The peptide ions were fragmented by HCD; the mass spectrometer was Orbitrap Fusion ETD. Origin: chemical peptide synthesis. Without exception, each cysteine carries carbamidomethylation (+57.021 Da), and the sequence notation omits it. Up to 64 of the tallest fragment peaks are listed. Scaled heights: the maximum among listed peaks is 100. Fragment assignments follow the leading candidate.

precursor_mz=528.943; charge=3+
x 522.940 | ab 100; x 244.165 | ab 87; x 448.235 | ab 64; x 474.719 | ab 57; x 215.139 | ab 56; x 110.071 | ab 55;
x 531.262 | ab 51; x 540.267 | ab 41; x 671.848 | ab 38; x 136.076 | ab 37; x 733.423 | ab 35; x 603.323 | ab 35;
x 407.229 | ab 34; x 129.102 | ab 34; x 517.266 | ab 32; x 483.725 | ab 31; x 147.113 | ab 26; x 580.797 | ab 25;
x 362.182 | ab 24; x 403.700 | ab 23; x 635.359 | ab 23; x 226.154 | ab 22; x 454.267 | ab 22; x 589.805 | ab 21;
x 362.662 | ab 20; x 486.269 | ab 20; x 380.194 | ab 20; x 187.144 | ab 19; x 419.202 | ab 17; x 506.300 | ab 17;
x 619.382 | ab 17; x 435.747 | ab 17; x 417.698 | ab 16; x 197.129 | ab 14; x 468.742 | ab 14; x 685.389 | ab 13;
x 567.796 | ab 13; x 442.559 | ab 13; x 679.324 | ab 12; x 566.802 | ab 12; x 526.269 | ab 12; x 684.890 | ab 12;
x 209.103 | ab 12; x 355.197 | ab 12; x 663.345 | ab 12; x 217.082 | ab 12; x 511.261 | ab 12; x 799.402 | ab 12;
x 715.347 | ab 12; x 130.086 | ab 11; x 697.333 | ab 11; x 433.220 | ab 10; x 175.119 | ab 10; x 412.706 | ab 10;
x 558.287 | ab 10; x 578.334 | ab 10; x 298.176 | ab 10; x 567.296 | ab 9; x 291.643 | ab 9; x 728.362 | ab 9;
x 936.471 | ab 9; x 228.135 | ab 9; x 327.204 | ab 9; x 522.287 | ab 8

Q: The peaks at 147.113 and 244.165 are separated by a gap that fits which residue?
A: It works out to 97.052, which fits proline (P) (residue mass 97.053).

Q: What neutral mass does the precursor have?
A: Result 1583.807 Da; calc: (m/z − 1.00728) × 3.

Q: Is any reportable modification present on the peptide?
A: Nope.

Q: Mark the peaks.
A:
- imm(H), 110.071
- y1-H2O, 129.102
- y1-NH3, 130.086
- imm(Y), 136.076
- y1, 147.113
- int HA, 209.103
- a2, 215.139
- y2-H2O, 226.154
- int NL, 228.135
- y2, 244.165
- int NLV, 327.204
- b3-H2O, 362.182
- b3, 380.194
- y3, 407.229
- b7-H2O^2+, 417.698
- b4-H2O, 433.220
- y7^2+, 435.747
- y11^3+, 448.235
- b8-H2O^2+, 474.719
- b8^2+, 483.725
- y8^2+, 486.269
- y4, 506.300
- prec-H2O^3+, 522.940
- b9-H2O^2+, 531.262
- b9^2+, 540.267
- y9^2+, 567.796
- b10-H2O^2+, 580.797
- b10^2+, 589.805
- y10^2+, 603.323
- y5, 619.382
- y11^2+, 671.848
- b6-H2O, 697.333
- b6, 715.347
- y6, 733.423

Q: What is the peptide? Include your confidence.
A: EIHAYTHNLVYPK
Confidence: very high